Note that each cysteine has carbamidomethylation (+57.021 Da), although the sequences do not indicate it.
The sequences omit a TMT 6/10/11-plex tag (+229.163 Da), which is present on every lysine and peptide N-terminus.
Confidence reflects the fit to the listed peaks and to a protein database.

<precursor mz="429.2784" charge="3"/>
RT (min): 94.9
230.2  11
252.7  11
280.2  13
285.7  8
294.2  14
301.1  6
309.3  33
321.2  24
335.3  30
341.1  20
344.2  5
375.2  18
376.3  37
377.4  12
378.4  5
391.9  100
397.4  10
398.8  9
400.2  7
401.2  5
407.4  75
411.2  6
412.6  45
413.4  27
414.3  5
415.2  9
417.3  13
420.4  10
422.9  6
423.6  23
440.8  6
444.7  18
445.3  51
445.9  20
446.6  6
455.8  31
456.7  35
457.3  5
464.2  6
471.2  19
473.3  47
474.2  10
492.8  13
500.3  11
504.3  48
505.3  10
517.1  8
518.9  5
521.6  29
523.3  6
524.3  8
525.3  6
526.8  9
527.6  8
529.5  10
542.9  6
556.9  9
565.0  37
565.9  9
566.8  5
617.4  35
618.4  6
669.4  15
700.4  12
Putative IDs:
* SVGPVIQK (leaning, 65%)
* TLPQLQK (doubtful, 25%)
More than one sequence is compatible with the scan.
Observed mass: 1284.813 Da
Fragment annotation, assuming the first:
| m/z | ion |
|---|---|
| 285.7 | b4++ |
| 309.3 | y3++ |
| 335.3 | b5++ |
| 376.3 | y1+ |
| 377.4 | y1+ iso1 |
| 391.9 | b6++ |
| 407.4 | y5++ |
| 423.6 | p-H2O+++ |
| 445.3 | a3+ |
| 455.8 | b7++ |
| 473.3 | b3+ |
| 474.2 | b3+ iso1 |
| 504.3 | y2+ |
| 505.3 | y2+ iso1 |
| 617.4 | y3+ |
| 618.4 | y3+ iso1 |
| 669.4 | b5+ |

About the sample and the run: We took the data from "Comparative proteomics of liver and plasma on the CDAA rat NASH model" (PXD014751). Organism(s): Rattus norvegicus. Experimental condition: strain: Han Wistar (RjHan:WI); time: 12 weeks on diet; diet: CDAA and CSAA animals mixed in one TMT plex. For digestion, trypsin was used. MS2 spectra: CID, acquired on Orbitrap Fusion Lumos. Expect fragment mass errors of up to 0.5 m/z.